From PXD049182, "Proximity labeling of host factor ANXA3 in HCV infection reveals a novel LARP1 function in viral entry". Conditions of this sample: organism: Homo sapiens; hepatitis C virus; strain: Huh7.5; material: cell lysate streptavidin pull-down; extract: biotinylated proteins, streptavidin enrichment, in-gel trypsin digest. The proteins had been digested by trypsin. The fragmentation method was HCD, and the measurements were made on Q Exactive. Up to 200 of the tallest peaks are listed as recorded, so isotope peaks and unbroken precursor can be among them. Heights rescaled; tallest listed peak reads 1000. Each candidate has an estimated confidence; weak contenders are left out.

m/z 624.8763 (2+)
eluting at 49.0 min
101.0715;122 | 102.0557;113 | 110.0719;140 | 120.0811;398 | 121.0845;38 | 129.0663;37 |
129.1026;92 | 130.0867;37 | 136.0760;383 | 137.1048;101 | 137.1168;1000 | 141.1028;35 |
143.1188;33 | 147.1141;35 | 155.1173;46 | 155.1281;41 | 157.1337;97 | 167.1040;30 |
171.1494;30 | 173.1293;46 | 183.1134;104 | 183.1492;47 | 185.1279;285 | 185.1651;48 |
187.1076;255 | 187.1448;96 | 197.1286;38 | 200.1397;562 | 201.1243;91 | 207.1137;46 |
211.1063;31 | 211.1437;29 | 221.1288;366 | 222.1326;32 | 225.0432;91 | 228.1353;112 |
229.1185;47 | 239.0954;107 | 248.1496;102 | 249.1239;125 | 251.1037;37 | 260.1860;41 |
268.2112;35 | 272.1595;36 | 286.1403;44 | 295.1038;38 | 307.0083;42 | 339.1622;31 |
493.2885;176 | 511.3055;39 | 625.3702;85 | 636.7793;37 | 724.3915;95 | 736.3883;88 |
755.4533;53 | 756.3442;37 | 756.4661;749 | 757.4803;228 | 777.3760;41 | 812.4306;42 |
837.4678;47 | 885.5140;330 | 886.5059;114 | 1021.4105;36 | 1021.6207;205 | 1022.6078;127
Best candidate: NLK[Label:13C(6)15N(2)]EPLLTFR[Label:13C(6)15N(4)] - less likely, 35%
Peak assignments:
756.4661  y6
200.1397  a2
120.0811  Imm-F
885.5140  y7
185.1279  y1
1021.6207  y8
493.2885  b4
102.0557  Imm-E
228.1353  b2
121.0845  Imm-F+i
211.1063  b2-NH3